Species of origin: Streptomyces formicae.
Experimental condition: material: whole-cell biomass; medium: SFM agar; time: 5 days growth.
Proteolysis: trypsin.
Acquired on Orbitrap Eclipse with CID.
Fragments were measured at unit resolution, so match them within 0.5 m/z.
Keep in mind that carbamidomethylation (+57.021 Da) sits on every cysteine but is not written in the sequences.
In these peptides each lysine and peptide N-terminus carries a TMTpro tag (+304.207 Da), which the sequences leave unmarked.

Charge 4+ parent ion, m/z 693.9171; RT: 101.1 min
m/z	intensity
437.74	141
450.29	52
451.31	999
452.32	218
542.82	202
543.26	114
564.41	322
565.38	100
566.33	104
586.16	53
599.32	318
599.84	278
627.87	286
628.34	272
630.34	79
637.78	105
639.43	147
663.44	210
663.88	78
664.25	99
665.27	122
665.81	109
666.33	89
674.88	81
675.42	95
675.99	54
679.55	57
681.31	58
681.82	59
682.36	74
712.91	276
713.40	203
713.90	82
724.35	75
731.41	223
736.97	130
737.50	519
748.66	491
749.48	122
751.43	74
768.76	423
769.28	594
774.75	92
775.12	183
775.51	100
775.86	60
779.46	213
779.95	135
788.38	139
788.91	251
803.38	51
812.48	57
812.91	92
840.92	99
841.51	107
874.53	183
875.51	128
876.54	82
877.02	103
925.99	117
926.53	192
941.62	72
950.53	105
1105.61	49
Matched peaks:
mz,ion
451.31,y1
564.41,y2
665.27,y3
639.43,y9²⁺
724.35,y11²⁺
788.91,y13²⁺
950.53,y16²⁺
675.42,b4
874.53,b6
663.44,b11²⁺
712.91,b12²⁺
748.66,b13²⁺
812.48,b14²⁺
840.92,b15²⁺
925.99,b17²⁺
775.51,y4-H2O or a5
452.32,y1 iso1
565.38,y2 iso1
875.51,b6 iso1
Peptide matches:
1. LSGLQAPLLGAVAQGAVEQTLK [90%]
Molecular formula: C112[13C]14H216N28[15N]4O36
Mass error: -0.5 ppm
Bonds covered: 12 of 21
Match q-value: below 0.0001
Precursor neutral mass: 2771.639 Da